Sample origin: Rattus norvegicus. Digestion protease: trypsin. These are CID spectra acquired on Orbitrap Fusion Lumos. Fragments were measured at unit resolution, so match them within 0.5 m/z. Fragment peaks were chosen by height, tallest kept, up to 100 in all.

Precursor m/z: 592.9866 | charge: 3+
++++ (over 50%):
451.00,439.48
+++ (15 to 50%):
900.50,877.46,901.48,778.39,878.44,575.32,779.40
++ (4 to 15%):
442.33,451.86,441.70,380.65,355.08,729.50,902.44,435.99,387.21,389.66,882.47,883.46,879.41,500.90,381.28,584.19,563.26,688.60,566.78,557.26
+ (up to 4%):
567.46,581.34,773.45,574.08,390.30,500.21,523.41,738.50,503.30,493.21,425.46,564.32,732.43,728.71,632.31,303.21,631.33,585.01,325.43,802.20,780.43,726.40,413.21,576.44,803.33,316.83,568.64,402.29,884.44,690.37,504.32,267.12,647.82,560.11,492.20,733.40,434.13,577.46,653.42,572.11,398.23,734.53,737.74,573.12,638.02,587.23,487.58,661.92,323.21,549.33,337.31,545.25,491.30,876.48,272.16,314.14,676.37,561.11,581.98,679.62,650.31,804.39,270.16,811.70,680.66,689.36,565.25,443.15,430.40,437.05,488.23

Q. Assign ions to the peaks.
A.
y2	303.21
b5^2+	439.48
y8-H2O^2+	441.70
y8^2+	451.00
y4	503.30
b2	563.26
y5	631.33
b3-H2O	632.31
y6	732.43
y6 M+1	733.40
b4	778.39
b4 M+1	779.40
b5	877.46
b5 M+1	878.44
y8	900.50

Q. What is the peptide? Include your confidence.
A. [TMTpro]-EESQVPATQTVQR
Reliability: 99%

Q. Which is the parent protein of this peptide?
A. A-kinase anchor protein 12 (Akap12, Q5QD51), residues 1031 to 1043.

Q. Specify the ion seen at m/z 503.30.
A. m/z 503.30 is assigned as y4, that is, the last 4 residues (TVQR), charge 1+.

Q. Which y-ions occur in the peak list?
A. y2, y4, y5, y6 and y8.